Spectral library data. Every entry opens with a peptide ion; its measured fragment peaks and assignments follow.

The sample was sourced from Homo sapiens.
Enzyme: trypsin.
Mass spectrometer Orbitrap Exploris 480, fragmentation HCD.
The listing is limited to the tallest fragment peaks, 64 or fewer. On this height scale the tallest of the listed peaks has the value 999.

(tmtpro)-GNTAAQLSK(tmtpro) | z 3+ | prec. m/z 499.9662
-----
mass=110.071, height=75
mass=115.086, height=25 internal AA-CO
mass=120.080, height=29
mass=143.081, height=29 internal AA
mass=171.076, height=31
mass=173.128, height=24 internal LS-CO
mass=175.118, height=72
mass=183.076, height=34
mass=196.144, height=26
mass=197.128, height=66
mass=200.103, height=160 internal AQ
mass=201.123, height=21 internal LS
mass=214.154, height=40
mass=230.170, height=119
mass=232.176, height=30
mass=233.180, height=38
mass=257.650, height=22
mass=262.150, height=66
mass=266.164, height=86
mass=268.165, height=23
mass=269.679, height=55 y2++
mass=275.169, height=143
mass=280.161, height=193
mass=289.166, height=118
mass=301.682, height=39
mass=305.214, height=111 intact tag
mass=315.680, height=196
mass=323.224, height=77
mass=324.685, height=189
mass=360.203, height=30
mass=362.235, height=79 b1
mass=381.245, height=64 y4-H2O++
mass=388.287, height=47
mass=448.282, height=21 a2
mass=450.316, height=23
mass=451.319, height=418 y1
mass=476.278, height=225 b2
mass=520.340, height=32 y2-H2O
mass=533.299, height=88
mass=537.349, height=50
mass=538.351, height=999 y2
mass=548.334, height=22
mass=549.330, height=100 a3
mass=559.314, height=248 b3-H2O
mass=576.316, height=35
mass=577.325, height=802 b3
mass=604.337, height=24
mass=620.367, height=117 a4
mass=630.352, height=55 b4-H2O
mass=633.424, height=23 y3-H2O
mass=647.361, height=29
mass=648.362, height=601 b4
mass=651.434, height=343 y3
mass=691.403, height=46 a5
mass=718.396, height=30
mass=719.399, height=465 b5
mass=736.426, height=34
mass=737.414, height=31
mass=762.466, height=104 y4-NH3
mass=779.493, height=62 y4
mass=819.462, height=58 a6
mass=842.430, height=28
mass=847.457, height=220 b6
mass=850.530, height=25 y5
-----
ID confidence: confident, 99%